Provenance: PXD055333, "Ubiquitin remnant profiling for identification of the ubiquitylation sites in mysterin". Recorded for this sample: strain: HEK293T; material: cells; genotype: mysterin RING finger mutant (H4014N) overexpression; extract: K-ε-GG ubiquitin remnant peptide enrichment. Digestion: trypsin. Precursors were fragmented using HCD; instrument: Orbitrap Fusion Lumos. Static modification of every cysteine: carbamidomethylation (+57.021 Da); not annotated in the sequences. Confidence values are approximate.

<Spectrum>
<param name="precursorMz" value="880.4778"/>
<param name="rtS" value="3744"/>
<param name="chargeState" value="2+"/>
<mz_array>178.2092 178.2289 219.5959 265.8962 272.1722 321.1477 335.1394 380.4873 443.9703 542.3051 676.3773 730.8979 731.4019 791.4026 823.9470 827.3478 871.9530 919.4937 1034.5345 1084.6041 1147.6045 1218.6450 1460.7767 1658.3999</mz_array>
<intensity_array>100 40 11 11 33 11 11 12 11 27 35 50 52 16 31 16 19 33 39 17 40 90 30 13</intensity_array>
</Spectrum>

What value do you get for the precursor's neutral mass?
1758.941 Da; that is (m/z − 1.00728) times 2.

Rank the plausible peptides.
LWK(gg)ALDKDQYLPR
Confidence: high

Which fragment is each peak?
m/z 272.17: y2
m/z 676.38: y5
m/z 791.40: y6
m/z 919.49: y7
m/z 1034.53: y8
m/z 1147.60: y9
m/z 1218.65: y10
m/z 1460.78: y11
m/z 730.90: y11²⁺
m/z 823.95: y12²⁺
m/z 542.31: b3
m/z 871.95: precursor-NH3²⁺
m/z 731.40: y11²⁺ iso1

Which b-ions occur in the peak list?
b3.